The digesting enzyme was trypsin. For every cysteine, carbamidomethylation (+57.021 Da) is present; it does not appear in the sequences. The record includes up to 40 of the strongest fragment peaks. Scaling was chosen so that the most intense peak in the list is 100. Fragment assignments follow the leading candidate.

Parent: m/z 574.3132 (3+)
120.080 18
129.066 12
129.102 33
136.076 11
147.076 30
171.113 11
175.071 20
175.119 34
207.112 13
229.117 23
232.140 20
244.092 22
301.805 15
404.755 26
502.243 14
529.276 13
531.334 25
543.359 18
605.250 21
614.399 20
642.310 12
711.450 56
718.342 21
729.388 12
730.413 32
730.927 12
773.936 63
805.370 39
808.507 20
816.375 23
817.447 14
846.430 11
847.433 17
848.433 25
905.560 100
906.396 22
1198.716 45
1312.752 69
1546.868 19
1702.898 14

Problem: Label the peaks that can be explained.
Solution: y1 +R (175.119), y5 (543.359), y6 +A (614.399), y7 +P (711.450), y8 +P (808.507), y8++ (404.755), y9 +P (905.560), y10++ +R (531.334), y11 +H (1198.716), y12 +N (1312.752), y13++ +F (730.413), y14 +S (1546.868), y14++ (773.936), y15++ +S (817.447), b2 +SS (175.071), b7 (816.375), b3-H2O (244.092), b14-H2O++ (729.388), a2 (147.076), F immonium (120.080)

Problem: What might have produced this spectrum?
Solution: {"SSSFNHRPPPAALLAR": "99%"}

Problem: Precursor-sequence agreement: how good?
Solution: The calculated m/z is 574.3129, so the error is +0.5 ppm.

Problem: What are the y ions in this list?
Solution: y1, y5, y6, y7, y8, y9, y10, y11, y12, y13, y14 and y15.

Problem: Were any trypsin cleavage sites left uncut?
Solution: None present.

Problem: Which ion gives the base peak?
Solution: The identity of the m/z 905.560 peak is y9: the last 9 residues (PPPAALLAR), charge 1+.